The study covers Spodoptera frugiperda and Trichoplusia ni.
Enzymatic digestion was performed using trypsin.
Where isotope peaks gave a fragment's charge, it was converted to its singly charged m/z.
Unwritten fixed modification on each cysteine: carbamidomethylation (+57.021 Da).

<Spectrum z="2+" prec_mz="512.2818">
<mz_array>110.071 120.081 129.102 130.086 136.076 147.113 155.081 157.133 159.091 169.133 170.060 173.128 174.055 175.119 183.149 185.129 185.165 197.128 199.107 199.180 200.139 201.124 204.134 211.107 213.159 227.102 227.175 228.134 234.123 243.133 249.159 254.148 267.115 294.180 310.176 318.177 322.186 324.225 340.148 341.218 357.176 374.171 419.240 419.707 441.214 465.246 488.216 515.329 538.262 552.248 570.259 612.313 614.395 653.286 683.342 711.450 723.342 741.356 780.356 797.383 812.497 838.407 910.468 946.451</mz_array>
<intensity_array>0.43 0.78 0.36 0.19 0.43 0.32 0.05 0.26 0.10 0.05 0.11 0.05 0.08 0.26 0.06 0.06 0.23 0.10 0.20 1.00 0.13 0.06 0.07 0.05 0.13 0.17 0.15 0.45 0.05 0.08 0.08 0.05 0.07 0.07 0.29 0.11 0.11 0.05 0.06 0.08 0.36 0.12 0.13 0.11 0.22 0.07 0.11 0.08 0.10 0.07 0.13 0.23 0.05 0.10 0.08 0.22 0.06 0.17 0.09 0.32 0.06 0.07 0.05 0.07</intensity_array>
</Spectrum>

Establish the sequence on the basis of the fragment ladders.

Charge 2+ and m/z 512.2818 put the neutral mass of the precursor at 1022.549 Da.

y series, reading in from the C-terminus, initial value water plus a proton (19.018):
y1 147.113: +128.095 = K
y2 310.176: +163.063 = Y
y3 441.214: +131.038 = M
y4 570.259: +129.045 = E
y5 683.342: +113.083 = L/I
y6 797.383: +114.041 = N
y7 910.468: +113.085 = L/I
Whole peptide (MH+) minus the last y ion: 113.09 = L/I

b series, N-terminal end first, starting from the mass of a proton (1.007):
b2 227.175: +226.168 = possibly L/I + L/I
b3 341.218: +114.043 = N

Match: LINLEMYK, calculated mass 1022.547 Da. The ladders do not distinguish L from I.

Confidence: 99%
Interpreted peaks: a2 199.180, immonium Y 136.076, y1-H2O 129.102, internal-NLE 357.176, y1 147.113, y6 797.383, y2 310.176, y3 441.214, y1-NH3 130.086, b2 227.175, y4 570.259, internal-LEM 374.171, internal-NLEM 488.216, y6-NH3 780.356, y5 683.342, b3 341.218, y4-H2O 552.248, y7 910.468